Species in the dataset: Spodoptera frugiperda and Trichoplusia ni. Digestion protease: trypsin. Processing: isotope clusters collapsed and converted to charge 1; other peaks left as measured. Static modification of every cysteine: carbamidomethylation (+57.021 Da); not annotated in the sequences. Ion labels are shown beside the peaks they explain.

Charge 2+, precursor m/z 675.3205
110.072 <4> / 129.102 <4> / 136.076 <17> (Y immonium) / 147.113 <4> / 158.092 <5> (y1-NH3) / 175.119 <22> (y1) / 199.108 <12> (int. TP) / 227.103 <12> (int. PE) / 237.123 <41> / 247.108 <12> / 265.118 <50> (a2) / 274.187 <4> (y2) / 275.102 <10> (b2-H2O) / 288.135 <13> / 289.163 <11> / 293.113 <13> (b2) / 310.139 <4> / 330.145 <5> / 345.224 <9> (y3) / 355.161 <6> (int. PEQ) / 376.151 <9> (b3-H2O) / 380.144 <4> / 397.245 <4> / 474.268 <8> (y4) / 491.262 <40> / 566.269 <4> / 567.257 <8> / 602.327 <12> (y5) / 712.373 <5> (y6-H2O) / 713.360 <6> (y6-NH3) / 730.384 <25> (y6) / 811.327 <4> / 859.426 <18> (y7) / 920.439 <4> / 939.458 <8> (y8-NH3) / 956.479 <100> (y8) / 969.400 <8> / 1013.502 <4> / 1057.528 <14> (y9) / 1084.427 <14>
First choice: EYTPEQQEAVR 99%
Mods: none
Calculated monoisotopic mass: 1348.6259 Da
Precursor error: +0.4 ppm
Matched intensity: 65%
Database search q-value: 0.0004
Precursor neutral mass: 1348.626 Da